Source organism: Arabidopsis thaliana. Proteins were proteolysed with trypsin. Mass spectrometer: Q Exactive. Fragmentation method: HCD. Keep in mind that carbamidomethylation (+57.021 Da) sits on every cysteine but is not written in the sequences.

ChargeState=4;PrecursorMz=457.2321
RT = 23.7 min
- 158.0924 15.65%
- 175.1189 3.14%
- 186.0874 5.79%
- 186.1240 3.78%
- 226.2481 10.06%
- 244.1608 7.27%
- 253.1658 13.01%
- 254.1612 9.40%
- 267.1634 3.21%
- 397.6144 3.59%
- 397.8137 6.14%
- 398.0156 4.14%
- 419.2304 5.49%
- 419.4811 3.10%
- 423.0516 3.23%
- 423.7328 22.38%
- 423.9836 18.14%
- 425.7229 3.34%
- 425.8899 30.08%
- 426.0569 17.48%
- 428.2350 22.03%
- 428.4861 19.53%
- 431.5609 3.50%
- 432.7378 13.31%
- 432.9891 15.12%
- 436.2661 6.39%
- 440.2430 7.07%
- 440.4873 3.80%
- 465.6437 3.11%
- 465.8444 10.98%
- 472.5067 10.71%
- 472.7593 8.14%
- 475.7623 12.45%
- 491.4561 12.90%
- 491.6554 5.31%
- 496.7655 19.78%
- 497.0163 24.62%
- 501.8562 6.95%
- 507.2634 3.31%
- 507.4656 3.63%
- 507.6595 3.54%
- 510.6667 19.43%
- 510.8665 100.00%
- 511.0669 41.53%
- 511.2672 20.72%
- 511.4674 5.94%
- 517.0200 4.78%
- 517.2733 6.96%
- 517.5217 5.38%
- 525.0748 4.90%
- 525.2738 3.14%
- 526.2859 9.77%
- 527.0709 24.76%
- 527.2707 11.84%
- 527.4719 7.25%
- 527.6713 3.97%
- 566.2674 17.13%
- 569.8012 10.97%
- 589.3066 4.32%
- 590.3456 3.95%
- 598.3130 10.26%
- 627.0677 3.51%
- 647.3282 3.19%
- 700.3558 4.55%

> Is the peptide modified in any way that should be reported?
Yes: phosphorylation on S4.

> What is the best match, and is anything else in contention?
RPLS(ph)PGSTAGSHTRPPK
Conf.: 0.98

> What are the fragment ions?
175.1189: b3-H2O++
254.1612: b2+
267.1634: b5-H3PO4++
431.5609: y13+++
432.7378: p-H3PO4++++
432.9891: p-H3PO4++++ M+1
436.2661: b4-H3PO4+
440.2430: y8++
475.7623: y9++
526.2859: y10++
569.8012: y11++
589.3066: y12-H2O++
590.3456: b6-H3PO4+
598.3130: y12++

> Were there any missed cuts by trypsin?
Missed sites: 0.

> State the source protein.
(thale cress) hypothetical protein (AXX17_At1g17570, A0A178W8A2), residues 2200 to 2216; the same sequence is also encoded elsewhere (other genes: 3).

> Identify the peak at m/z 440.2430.
m/z 440.2430, ion y8++, the last 8 residues (GSHTRPPK), charge 2+.